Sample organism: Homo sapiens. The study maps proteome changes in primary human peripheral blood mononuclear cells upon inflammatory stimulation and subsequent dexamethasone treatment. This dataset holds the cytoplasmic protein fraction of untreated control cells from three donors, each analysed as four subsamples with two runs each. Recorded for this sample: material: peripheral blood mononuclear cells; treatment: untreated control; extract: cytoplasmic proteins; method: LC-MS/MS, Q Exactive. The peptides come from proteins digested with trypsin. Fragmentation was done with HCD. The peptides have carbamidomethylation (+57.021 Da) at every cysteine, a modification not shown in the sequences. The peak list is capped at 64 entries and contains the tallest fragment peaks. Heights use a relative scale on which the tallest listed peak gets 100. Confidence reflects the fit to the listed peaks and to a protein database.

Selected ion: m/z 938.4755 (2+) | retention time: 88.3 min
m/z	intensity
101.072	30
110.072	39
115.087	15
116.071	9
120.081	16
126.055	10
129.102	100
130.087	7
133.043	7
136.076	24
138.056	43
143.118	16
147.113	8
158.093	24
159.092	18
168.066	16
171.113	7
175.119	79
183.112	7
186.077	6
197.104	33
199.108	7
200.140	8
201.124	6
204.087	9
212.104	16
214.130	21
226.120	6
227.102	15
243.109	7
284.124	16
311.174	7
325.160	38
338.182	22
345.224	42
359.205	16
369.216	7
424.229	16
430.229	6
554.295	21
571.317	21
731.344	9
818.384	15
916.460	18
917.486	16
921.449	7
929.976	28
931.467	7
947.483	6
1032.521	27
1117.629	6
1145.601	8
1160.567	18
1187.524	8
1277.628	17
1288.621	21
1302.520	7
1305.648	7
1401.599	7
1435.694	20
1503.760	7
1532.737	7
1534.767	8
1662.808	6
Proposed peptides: {"GRQVFQQTISCPEGLR": "almost certain"}
Mods: only the fixed ones | Chemical formula: C79H130N26O25S | Precursor mass error: -3.0 ppm | Share of listed intensity explained: 55% | Cleavages seen: 12 of 15 | Source protein: Interferon regulatory factor 3 (IRF3, Q14653) | Neutral mass: 1874.936 Da | Residues the ladder does not order: G1-R2, P12-E13, G14-L15
Peak annotations: 175.12 (y1) | 345.22 (y3) | 571.32 (y5) | 731.34 (y6) | 818.38 (y7) | 931.47 (y8) | 1032.52 (y9) | 1160.57 (y10) | 1288.62 (y11) | 1435.69 (y12) | 1534.77 (y13) | 1662.81 (y14) | 214.13 (b2) | 1145.60 (b10) | 1305.65 (b11) | 158.09 (y1-NH3) | 554.30 (y5-NH3) | 197.10 (b2-NH3) | 325.16 (b3-NH3) | 424.23 (b4-NH3) | 929.98 (precursor-NH3²⁺) | 143.12 (int GL-CO) | 171.11 (int GL) | 183.11 (int IS-H2O) | 199.11 (int PE-CO) | 201.12 (int IS) | 227.10 (int PE) | 284.12 (int PEG) | 430.23 (int QTIS) | 101.07 (Q immonium) | 120.08 (F immonium) | 133.04 (C(cam) immonium)